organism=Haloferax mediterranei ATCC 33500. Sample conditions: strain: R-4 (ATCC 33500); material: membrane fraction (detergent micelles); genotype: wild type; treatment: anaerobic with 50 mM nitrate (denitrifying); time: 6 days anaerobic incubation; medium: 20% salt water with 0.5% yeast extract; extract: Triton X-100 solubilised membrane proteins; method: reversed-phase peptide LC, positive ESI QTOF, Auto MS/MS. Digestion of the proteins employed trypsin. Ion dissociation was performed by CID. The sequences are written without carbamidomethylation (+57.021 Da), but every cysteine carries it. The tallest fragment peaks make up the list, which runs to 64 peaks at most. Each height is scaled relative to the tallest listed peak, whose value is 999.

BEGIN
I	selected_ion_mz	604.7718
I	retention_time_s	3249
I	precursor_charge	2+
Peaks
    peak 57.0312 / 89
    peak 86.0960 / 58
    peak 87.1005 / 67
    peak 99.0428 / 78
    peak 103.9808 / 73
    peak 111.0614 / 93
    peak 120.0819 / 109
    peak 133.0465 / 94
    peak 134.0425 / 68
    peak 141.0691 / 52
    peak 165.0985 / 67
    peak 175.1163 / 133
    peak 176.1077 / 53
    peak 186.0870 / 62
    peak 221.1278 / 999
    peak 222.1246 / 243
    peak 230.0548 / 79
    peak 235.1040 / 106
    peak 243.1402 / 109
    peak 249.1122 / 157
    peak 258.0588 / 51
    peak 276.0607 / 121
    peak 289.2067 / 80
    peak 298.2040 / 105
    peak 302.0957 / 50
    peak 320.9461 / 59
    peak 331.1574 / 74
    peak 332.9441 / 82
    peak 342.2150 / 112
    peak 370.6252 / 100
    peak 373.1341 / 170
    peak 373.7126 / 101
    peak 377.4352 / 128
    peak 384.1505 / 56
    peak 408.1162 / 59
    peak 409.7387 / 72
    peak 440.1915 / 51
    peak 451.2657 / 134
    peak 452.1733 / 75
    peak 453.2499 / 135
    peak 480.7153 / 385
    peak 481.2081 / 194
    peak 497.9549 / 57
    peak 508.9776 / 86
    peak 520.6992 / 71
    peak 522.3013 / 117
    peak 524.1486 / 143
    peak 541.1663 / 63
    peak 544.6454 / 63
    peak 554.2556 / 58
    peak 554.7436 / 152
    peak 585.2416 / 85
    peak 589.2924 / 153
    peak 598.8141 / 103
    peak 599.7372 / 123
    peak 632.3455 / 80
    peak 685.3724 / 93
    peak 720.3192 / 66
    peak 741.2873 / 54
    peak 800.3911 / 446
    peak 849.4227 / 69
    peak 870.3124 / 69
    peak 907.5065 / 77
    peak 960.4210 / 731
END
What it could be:
  TFCDYAYIR	0.99
Elemental formula: C55H77N13O16S
Precursor error: -3.4 ppm
Explained intensity: 39%
Backbone bonds with an ion: 6 of 8
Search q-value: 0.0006
Neutral mass: 1207.529 Da
Peak identities: 175.1163 y1 +R, 451.2657 y3 +YI, 522.3013 y4 +A, 685.3724 y5 +Y, 800.3911 y6 +D, 960.4210 y7 +C, 480.7153 y7^2, 221.1278 a2, 86.0960 imm(L/I), 120.0819 imm(F)